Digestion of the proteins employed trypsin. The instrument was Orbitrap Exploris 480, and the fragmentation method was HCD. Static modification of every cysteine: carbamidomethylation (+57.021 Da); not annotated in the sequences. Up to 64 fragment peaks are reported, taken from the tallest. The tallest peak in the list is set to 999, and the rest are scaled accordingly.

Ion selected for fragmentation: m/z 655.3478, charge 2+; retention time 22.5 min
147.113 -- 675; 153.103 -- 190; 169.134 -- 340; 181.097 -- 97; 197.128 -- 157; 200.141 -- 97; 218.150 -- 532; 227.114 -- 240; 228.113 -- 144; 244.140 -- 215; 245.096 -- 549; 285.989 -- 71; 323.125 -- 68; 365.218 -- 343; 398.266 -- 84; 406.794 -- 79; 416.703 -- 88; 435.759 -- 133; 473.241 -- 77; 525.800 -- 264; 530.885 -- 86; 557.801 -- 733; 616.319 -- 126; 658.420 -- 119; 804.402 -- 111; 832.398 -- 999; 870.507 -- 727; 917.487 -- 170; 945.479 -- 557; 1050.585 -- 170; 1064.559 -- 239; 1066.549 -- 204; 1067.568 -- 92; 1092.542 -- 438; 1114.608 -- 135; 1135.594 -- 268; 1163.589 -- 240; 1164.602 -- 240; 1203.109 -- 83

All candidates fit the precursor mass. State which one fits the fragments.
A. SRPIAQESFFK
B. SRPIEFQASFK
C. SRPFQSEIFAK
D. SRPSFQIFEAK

Best fit: C
The matched b and y ions number 4 for A, 4 for B, 12 for C and 6 for D.

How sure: confident
Interpreted peaks:
832.398 → b7
147.113 → y1
945.479 → b8
218.150 → y2
1092.542 → b9
365.218 → y3
1135.594 → a10
1164.602 → b10 isotope
227.114 → b2-NH3
1163.589 → b10
1064.559 → a9
244.140 → b2
1066.549 → y9
917.487 → a8
616.319 → b5
804.402 → a7
200.141 → y2-H2O
416.703 → b7++
473.241 → b8++